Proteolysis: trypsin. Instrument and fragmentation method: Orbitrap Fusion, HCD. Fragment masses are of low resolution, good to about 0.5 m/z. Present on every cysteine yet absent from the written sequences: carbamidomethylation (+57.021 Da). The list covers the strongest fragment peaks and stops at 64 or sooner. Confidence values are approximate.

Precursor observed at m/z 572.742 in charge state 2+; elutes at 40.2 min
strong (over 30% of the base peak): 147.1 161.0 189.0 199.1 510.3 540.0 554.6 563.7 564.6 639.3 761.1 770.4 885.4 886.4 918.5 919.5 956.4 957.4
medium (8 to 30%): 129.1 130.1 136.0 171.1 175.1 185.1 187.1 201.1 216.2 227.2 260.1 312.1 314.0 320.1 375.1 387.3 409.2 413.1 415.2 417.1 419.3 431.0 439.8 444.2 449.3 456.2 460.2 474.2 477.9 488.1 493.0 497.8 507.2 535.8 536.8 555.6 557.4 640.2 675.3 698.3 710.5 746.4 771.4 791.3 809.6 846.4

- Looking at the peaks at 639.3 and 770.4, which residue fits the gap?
  The gap comes to 131.1. The residue that fits is methionine (M), residue mass 131.0.

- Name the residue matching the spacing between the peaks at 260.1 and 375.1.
  Taking the difference yields 115.0, in agreement with aspartate (D), residue mass 115.0.

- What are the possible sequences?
  GMADMETAYR
Reliability: firm

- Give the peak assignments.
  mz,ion
136.0,immonium Y
161.0,a2
171.1,b2-H2O
175.1,y1
189.0,b2
260.1,b3
375.1,b4
409.2,y3
488.1,b5-H2O
510.3,y4
563.7,precursor-H2O(2+)
639.3,y5
640.2,y5 iso1
770.4,y6
771.4,y6 iso1
885.4,y7
886.4,y7 iso1
956.4,y8
957.4,y8 iso1

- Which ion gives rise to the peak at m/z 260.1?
  mz=260.1; ion=b3; description=the first 3 residues (GMA), charge 1+

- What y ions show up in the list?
  y1, y3, y4, y5, y6, y7 and y8.